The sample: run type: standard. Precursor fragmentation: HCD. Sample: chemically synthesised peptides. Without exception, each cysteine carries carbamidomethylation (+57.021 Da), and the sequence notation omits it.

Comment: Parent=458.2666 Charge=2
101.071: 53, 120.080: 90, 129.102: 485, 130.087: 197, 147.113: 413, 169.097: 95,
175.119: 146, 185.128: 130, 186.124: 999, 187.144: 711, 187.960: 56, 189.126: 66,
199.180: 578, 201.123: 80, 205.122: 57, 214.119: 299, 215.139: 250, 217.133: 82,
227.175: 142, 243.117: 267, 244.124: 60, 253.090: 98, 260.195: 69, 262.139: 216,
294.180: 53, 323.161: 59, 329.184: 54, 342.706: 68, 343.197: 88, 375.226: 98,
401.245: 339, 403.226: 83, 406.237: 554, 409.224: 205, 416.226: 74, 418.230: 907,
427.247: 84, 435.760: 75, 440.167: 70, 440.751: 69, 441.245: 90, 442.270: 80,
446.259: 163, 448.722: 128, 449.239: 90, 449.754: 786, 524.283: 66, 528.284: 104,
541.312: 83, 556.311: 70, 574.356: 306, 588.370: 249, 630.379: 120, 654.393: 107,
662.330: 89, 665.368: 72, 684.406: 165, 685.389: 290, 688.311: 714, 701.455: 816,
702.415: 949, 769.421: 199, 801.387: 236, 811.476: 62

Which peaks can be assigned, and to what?
y1 147.113, y2 262.139, y3 375.226, y4 446.259, y5 574.356, y6 702.415, y7++ 401.245, b2 214.119, b5 541.312, b6 654.393, b7 769.421, y1-H2O 129.102, y1-NH3 130.087, y6-H2O 684.406, y6-NH3 685.389, y6-H2O++ 342.706, y6-NH3++ 343.197, b5-NH3 524.283, a2 186.124, prec-NH3++ 449.754, AI internal 185.128, Imm-Q 101.071

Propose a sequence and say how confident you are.
NVQKAIDK
ID confidence: very strong, 99%

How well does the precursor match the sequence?
The computed m/z is 458.2665; the error is therefore +0.1 ppm.

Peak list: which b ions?
b2, b5, b6 and b7.

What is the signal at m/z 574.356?
The m/z 574.356 peak is y5, meaning the last 5 residues (KAIDK), charge 1+.

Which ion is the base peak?
At m/z 186.124 the ion is a2, which denotes the first 2 residues (NV), charge 1+, minus CO.